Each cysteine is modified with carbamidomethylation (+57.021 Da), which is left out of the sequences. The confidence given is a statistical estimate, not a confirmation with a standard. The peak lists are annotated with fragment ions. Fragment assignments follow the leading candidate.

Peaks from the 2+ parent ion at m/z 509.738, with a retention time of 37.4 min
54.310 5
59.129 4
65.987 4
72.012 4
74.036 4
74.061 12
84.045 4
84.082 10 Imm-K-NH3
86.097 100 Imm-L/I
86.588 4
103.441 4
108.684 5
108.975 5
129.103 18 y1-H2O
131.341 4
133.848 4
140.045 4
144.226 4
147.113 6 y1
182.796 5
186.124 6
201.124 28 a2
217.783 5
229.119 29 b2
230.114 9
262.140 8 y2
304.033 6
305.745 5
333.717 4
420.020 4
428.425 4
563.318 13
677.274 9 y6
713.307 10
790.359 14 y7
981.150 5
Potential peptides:
#1 LDLDNADDK: 0.99
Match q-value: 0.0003 | Protein match: Elongation factor 1-gamma (CNAG_00417, J9VLI9)

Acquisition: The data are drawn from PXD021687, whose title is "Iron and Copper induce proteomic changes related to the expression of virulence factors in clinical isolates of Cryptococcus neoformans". The specimen is from Cryptococcus neoformans VNI. Sample conditions: strain: clinical isolate 2807 (VNI); material: cytoplasmic protein extract of yeast cells; medium: minimal medium. The proteins were cleaved with trypsin. Instrument = Q Exactive HF.